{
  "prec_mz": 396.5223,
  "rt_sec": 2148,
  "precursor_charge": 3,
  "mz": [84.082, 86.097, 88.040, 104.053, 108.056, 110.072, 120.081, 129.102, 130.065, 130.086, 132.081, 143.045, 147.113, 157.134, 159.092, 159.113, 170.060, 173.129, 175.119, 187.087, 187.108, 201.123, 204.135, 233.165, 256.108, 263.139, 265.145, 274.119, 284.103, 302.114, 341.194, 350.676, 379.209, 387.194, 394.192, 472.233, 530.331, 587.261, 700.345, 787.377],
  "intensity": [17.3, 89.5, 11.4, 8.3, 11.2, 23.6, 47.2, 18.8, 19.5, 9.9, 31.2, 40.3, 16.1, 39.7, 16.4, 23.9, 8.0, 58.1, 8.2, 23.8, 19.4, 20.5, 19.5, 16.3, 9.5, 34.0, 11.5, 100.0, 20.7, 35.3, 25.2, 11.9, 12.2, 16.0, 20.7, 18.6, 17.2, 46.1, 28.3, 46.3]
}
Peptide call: DWVSLDMHGK (very strong, 99%)
Molecular formula: C52H78N14O16S
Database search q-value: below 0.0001
Source protein: UDP-N-acetylglucosamine 1-carboxyvinyltransferase (murA, Q7N068)
Residues: 278-287
Organism: Photorhabdus laumondii
Peak assignments: y1 = 147.113 | y2 = 204.135 | y3 = 341.194 | y4 = 472.233 | y5 = 587.261 | y6 = 700.345 | y6^2+ = 350.676 | y7 = 787.377 | y7^2+ = 394.192 | b2 = 302.114 | y1-18 = 129.102 | y1-17 = 130.086 | y2-17 = 187.108 | b2-18 = 284.103 | a1 = 88.040 | a2 = 274.119 | internal-SL-28 = 173.129 | internal-SL = 201.123 | imm(K-17) = 84.082 | imm(L/I) = 86.097 | imm(M) = 104.053 | imm(H) = 110.072 | imm(W) = 159.092

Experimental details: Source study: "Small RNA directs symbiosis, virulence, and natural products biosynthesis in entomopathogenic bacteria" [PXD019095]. Sample: Photorhabdus laumondii. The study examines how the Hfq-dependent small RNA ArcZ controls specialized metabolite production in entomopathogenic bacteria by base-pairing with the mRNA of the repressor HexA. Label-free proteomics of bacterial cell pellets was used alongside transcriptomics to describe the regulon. The protein sample was treated with trypsin for digestion. Instrument | Q Exactive.